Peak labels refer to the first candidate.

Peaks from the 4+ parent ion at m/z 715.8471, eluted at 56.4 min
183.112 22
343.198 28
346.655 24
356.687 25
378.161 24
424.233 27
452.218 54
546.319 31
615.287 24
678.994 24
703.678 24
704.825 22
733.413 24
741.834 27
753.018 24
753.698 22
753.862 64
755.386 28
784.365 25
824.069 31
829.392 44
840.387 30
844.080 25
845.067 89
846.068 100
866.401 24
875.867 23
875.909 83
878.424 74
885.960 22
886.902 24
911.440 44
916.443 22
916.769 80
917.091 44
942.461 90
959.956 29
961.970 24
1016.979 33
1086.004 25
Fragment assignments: 546.319 y(5), 875.909 y(15)++, 911.440 y(16)++ +A, 959.956 y(17)++ +P, 1016.979 y(18)++ +N, 753.018 y(20)+++ +SH, 845.067 y(22)+++ +YL, 916.443 y(24)+++ +DV, 942.461 b(8)
Candidates:
#1 LDVYLSHNPAGTSVQN(deam)M(ox)FHWTQAVK (confidence 45%)
#2 LDVYLSHNPAGTSVQ(deam)NM(ox)FHWTQAVK (confidence 15%)
#3 anything else (confidence 40%)
Too few site-determining ions to place the modification firmly.

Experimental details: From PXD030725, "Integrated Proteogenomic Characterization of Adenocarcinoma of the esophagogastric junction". The biological material was derived from Homo sapiens. Experimental condition: material: esophagogastric junction tissue. Proteolysis was carried out with trypsin. The mass spectrometer used for acquisition was autoflex.